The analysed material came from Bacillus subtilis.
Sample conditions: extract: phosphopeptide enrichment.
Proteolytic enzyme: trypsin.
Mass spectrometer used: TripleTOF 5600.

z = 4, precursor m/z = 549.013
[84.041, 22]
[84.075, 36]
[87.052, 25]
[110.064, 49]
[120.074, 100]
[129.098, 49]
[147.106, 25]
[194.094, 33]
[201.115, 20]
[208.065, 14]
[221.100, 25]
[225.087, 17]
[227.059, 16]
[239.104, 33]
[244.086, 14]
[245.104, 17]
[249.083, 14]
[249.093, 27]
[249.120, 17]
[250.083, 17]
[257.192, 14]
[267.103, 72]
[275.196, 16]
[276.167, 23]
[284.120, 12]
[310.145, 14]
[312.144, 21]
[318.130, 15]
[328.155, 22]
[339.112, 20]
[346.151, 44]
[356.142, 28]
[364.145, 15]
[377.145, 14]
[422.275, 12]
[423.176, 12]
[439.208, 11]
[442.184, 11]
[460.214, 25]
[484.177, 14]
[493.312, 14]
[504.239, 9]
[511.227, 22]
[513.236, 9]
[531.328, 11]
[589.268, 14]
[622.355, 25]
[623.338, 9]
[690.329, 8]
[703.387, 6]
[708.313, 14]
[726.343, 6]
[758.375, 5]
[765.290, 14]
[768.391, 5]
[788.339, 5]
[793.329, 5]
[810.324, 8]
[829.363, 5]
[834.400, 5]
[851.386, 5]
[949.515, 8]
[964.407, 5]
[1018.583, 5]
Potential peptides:
1. HEPFTNFQDQNNVEAFKK (probable)
Theoretical neutral mass: 2192.0287 Da; Bond coverage: 5 of 17; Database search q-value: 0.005; Organism: Bacillus subtilis; Measured neutral mass: 2192.023 Da
Marked peaks:
346.151	b3-H2O
422.275	y3
493.312	y4
511.227	b4
622.355	y5
708.313	b6-H2O
949.515	y8